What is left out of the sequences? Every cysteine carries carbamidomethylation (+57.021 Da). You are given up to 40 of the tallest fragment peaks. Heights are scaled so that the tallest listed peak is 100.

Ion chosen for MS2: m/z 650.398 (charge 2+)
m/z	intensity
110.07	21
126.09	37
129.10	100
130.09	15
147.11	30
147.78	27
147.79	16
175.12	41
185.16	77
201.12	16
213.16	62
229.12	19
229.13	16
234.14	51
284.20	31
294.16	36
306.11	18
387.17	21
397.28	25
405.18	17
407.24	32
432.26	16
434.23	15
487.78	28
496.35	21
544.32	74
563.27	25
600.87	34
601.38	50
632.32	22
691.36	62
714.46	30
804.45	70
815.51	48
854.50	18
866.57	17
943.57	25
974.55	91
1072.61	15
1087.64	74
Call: VLIK(ac)IKEAESK
Conf.: 99%
Alternative assignments: none
Formula: C59H106N14O18
Theoretical neutral mass: 1298.7810 Da
Backbone bonds with an ion: 9 of 10
Measured neutral mass: 1298.781 Da
Order not fixed by the main ion series: A8-E9
Annotation:
m/z 126.09: imm(K(ac)-NH3)
m/z 129.10: y(1)-H2O
m/z 130.09: y(1)-NH3
m/z 147.11: y(1)
m/z 185.16: a(2)
m/z 213.16: b(2)
m/z 234.14: y(2)
m/z 284.20: IK(ac) internal
m/z 397.28: LIK(ac) internal
m/z 434.23: y(4)
m/z 487.78: y(8)++
m/z 496.35: b(4)
m/z 544.32: y(9)++
m/z 563.27: y(5)
m/z 600.87: y(10)++
m/z 601.38: y(10)++ isotope
m/z 691.36: y(6)
m/z 804.45: y(7)
m/z 866.57: b(7)
m/z 974.55: y(8)
m/z 1087.64: y(9)

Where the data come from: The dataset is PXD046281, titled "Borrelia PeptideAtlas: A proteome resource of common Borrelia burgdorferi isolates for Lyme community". The sample is from Borreliella burgdorferi. Experimental condition: run type: fraction series; strain: B31-5A4; extract: total proteome, high pH reversed-phase fractionation; fraction: fraction 3.